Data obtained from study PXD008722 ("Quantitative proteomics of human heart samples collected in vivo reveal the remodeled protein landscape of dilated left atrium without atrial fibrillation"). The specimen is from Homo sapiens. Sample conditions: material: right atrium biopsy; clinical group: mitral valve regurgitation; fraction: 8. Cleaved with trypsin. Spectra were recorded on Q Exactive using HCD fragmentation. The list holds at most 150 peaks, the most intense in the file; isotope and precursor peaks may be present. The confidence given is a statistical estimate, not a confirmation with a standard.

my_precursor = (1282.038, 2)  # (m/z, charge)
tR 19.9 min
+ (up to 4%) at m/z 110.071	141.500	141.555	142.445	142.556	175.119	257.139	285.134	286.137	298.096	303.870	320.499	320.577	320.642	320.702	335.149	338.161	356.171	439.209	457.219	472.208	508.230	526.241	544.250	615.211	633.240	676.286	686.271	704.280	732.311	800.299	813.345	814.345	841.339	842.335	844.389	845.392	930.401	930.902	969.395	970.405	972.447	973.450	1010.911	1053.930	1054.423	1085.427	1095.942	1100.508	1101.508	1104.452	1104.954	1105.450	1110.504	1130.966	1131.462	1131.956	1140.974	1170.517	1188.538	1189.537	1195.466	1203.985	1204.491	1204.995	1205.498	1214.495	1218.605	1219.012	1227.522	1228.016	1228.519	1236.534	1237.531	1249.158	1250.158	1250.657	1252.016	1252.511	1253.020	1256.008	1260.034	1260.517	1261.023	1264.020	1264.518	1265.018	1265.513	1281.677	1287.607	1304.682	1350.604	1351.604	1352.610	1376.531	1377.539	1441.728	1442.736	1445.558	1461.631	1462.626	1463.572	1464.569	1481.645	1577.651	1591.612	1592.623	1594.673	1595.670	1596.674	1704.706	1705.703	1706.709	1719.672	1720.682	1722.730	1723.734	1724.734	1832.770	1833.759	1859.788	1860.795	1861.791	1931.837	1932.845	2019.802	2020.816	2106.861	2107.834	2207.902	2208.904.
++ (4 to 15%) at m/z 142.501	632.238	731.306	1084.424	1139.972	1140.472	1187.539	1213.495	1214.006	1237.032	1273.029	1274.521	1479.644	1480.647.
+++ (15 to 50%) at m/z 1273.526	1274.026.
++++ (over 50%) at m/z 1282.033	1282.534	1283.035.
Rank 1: HFATSC[+57.0215]HQDEYSQQIVC[+57.0215]HC[+57.0215]R
Probability: 99%
Next best: none close
Modifications: carbamidomethylation on C6, carbamidomethylation on C17 and carbamidomethylation on C19
Formula: C105H155N35O35S3
Theoretical neutral mass: 2562.0587 Da
Stretches of unproven order: none
Fragment ions: [(175.119, "y1+"), (335.149, "y2+"), (472.208, "y3+"), (632.238, "y4+"), (731.306, "y5+"), (844.389, "y6+"), (972.447, "y7+"), (1100.508, "y8+"), (1187.539, "y9+"), (1350.604, "y10+"), (1479.644, "y11+"), (1594.673, "y12+"), (1722.730, "y13+"), (1859.788, "y14+"), (930.401, "y14++"), (2019.802, "y15+"), (2106.861, "y16+"), (1053.930, "y16++"), (2207.902, "y17+"), (1104.452, "y17++"), (1139.972, "y18++"), (1213.495, "y19++"), (285.134, "b2+"), (356.171, "b3+"), (457.219, "b4+"), (544.250, "b5+"), (704.280, "b6+"), (841.339, "b7+"), (969.395, "b8+"), (1084.424, "b9+"), (1376.531, "b11+"), (1463.572, "b12+"), (1591.612, "b13+"), (1719.672, "b14+"), (1832.770, "b15+"), (1931.837, "b16+"), (615.211, "y4-NH3+"), (1170.517, "y9-NH3+"), (1461.631, "y11-H2O+"), (1462.626, "y11-NH3+"), (1577.651, "y12-NH3+"), (1704.706, "y13-H2O+"), (1705.703, "y13-NH3+"), (1095.942, "y17-NH3++"), (1130.966, "y18-H2O++"), (1131.462, "y18-NH3++"), (338.161, "b3-H2O+"), (439.209, "b4-H2O+"), (526.241, "b5-H2O+"), (686.271, "b6-H2O+"), (1195.466, "b10-H2O+"), (1445.558, "b12-H2O+"), (257.139, "a2+"), (676.286, "a6+"), (813.345, "a7+"), (1273.029, "parent-H2O++"), (1273.526, "parent-NH3++"), (1282.033, "parent++"), (298.096, "C[+57.0215]H internal"), (110.071, "immonium H"), (286.137, "b2+ 13C"), (633.240, "y4+ 13C"), (732.311, "y5+ 13C"), (814.345, "a7+ 13C"), (842.335, "b7+ 13C"), (845.392, "y6+ 13C"), (930.902, "y14++ 13C"), (970.405, "b8+ 13C"), (973.450, "y7+ 13C"), (1054.423, "y16++ 13C"), (1085.427, "b9+ 13C"), (1101.508, "y8+ 13C"), (1104.954, "y17++ 13C"), (1105.450, "y17++ 13C2"), (1131.956, "y18-NH3++ 13C"), (1140.472, "y18++ 13C"), (1140.974, "y18++ 13C2"), (1188.538, "y9+ 13C"), (1189.537, "y9+ 13C2"), (1214.006, "y19++ 13C"), (1274.026, "parent-NH3++ 13C"), (1274.521, "parent-NH3++ 13C2"), (1282.534, "parent++ 13C"), (1283.035, "parent++ 13C2"), (1351.604, "y10+ 13C"), (1352.610, "y10+ 13C2"), (1377.539, "b11+ 13C"), (1464.569, "b12+ 13C"), (1480.647, "y11+ 13C"), (1481.645, "y11+ 13C2"), (1592.623, "b13+ 13C"), (1595.670, "y12+ 13C"), (1596.674, "y12+ 13C2"), (1706.709, "y13-NH3+ 13C"), (1720.682, "b14+ 13C"), (1723.734, "y13+ 13C"), (1724.734, "y13+ 13C2"), (1833.759, "b15+ 13C"), (1860.795, "y14+ 13C"), (1861.791, "y14+ 13C2"), (1932.845, "b16+ 13C"), (2020.816, "y15+ 13C"), (2208.904, "y17+ 13C")]